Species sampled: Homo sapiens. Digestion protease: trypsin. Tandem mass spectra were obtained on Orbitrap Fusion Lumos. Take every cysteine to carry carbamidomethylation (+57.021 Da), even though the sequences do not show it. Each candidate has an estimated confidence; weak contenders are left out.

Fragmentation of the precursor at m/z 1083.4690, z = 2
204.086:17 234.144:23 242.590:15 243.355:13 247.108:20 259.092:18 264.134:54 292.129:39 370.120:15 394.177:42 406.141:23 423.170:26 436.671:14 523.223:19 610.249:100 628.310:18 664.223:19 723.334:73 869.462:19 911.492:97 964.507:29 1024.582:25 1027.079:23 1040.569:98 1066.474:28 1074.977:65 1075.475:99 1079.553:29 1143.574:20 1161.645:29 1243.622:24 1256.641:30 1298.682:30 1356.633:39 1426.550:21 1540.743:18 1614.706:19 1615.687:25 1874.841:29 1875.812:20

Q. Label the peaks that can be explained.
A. 234.144 [y2 +SK]; 394.177 [y3 +C]; 523.223 [y4 +E]; 610.249 [y5 +S]; 723.334 [y6 +I]; 964.507 [y8 +KI]; 1079.553 [y9 +D]; 1356.633 [y11 +NY]; 1614.706 [y13 +EE]; 1874.841 [y15 +ME]; 292.129 [b2 +QY]; 423.170 [b3 +M]; 406.141 [b3-NH3]; 664.223 [b5-NH3]; 264.134 [a2]; 1074.977 [p-NH3++]; 259.092 [internal EE]; 1075.475 [p-NH3++ isotope]

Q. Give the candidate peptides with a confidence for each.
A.
1. QYMEEENYDKIISECSK [secure, 99%]

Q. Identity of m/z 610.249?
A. That's y5 at m/z 610.249, in other words the last 5 residues (SECSK), charge 1+.

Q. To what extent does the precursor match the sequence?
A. Using the theoretical m/z of 1083.4719, one obtains an error of -2.7 ppm.

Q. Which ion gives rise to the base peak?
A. mz=610.249; ion=y5; description=the last 5 residues (SECSK), charge 1+

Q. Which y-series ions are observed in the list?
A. y2, y3, y4, y5, y6, y8, y9, y11, y13 and y15.